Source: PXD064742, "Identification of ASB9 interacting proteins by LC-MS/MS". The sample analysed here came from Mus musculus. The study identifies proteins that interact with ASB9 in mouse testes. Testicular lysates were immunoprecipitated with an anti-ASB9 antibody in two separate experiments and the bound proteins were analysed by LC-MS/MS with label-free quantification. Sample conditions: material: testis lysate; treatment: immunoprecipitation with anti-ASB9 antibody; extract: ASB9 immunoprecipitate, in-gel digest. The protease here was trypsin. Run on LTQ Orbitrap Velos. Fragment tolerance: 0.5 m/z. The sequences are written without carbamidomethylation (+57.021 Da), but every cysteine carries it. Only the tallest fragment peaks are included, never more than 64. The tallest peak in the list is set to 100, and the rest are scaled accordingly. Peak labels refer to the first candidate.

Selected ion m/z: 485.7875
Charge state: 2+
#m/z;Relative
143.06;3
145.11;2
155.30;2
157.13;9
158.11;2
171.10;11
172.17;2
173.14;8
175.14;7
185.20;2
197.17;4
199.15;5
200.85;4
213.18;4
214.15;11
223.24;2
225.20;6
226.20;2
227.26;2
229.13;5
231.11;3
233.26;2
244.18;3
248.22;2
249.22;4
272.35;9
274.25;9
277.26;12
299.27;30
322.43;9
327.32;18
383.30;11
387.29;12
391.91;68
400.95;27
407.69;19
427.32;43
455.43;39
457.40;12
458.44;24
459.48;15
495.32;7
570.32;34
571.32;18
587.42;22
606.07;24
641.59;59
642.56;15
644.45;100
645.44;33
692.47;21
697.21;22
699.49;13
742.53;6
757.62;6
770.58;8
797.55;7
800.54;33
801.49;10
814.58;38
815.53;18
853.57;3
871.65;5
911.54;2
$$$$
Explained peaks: y1 = 175.14, y2 = 274.25, y3 = 387.29, y4 = 458.44, y5 = 587.42, y6 = 644.45, y7 = 757.62, y8 = 814.58, y9++ = 457.40, b2 = 157.13, b3 = 214.15, b4 = 327.32, y8-NH3 = 797.55, b3-NH3 = 197.17, b6-H2O = 495.32, a4 = 299.27, y6 iso1 = 645.44, y8 iso1 = 815.53
Peptide: GVGLGEALVR
Probability correct: 0.99
Other possibilities: none
PTMs: none
Precursor error: -0.3 ppm
Intensity explained: 38%
Bond coverage: 9 of 9
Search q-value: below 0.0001
Observed mass: 969.560 Da
Residues the ladder does not order: none